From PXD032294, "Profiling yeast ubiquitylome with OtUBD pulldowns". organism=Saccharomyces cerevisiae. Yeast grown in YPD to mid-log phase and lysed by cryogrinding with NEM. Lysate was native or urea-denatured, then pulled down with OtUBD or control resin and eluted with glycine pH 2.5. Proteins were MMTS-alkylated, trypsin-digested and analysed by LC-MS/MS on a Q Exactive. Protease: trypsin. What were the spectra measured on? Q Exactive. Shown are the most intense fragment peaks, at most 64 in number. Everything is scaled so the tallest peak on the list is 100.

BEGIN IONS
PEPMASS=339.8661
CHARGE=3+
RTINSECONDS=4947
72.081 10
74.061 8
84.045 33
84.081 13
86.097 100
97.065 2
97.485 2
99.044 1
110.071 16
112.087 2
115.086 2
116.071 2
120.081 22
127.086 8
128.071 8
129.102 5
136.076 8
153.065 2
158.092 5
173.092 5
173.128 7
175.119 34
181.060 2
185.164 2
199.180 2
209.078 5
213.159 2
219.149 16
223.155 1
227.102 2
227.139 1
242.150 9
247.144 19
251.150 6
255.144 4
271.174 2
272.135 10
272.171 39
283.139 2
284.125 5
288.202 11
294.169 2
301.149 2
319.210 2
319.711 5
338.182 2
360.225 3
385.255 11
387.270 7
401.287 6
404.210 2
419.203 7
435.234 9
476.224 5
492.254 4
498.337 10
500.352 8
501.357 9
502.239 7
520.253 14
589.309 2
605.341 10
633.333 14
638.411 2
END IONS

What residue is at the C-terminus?
That is arginine (R).

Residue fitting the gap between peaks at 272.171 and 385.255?
Gap: 113.084 | Match: leucine or isoleucine (L/I) | Residue mass: 113.084

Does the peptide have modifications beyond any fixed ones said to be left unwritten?
No reportable modification.

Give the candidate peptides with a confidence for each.
* RDFTLIPR: 99%

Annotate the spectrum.
175.12  y1
272.17  y2
385.26  y3
498.34  y4
272.14  b2
419.20  b3
520.25  b4
633.33  b5
158.09  y1-NH3
255.14  y2-NH3
502.24  b4-H2O
492.25  a4
605.34  a5
74.06  immonium T
86.10  immonium L/I
112.09  immonium R-NH3
120.08  immonium F

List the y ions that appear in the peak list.
y1, y2, y3 and y4.

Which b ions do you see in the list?
b2, b3, b4 and b5.

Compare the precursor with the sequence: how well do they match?
Error in ppm: -0.2 (calculated m/z 339.8662).

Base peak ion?
m/z 86.097 is due to immonium L/I, that is, the immonium ion of leucine or isoleucine.